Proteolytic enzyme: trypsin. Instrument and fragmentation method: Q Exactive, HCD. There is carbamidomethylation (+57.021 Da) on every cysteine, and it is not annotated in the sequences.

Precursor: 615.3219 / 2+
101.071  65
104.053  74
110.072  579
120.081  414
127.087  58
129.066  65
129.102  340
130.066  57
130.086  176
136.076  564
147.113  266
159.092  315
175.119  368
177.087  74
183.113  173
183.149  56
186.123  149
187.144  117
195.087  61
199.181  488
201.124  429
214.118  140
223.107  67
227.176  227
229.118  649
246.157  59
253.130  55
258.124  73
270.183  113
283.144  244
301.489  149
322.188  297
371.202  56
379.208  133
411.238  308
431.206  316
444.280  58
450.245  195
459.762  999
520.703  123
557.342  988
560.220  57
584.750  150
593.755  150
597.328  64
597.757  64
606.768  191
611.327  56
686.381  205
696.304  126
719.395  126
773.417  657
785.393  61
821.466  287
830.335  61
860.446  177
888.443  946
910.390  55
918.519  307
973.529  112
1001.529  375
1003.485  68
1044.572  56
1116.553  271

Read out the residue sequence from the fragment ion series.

The precursor is at m/z 615.3219, its charge is 2+, and its neutral mass is 1228.629 Da.

y-ion ladder, read starting at the C-terminus, from H2O plus a proton (19.018):
y1 175.119: +156.101 = R
y2 246.157: +71.038 = A
y 557.342: +311.185 = a gap, not read here
y 686.381: +129.039 = E
y 773.417: +87.036 = S
y 888.443: +115.026 = D
y 1001.529: +113.086 = L/I
y 1116.553: +115.024 = D
From the end of the y ladder to the whole peptide (MH+): 113.08 = L/I

Together the steps give LDLDSE(311.185 Da)AR, with each open stretch written as its mass. Read L as L or I.

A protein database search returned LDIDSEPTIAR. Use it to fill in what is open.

The gap of 311.185 is PTI, calculated 311.185.
Peptide mass: 1228.630 Da (calculated).

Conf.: very high, 99%
What each peak is: 557.342 [y5] | 888.443 [y8] | 773.417 [y7] | 229.118 [b2] | 201.124 [a2] | 1001.529 [y9] | 175.119 [y1] | 1116.553 [y10] | 686.381 [y6] | 246.157 [y2]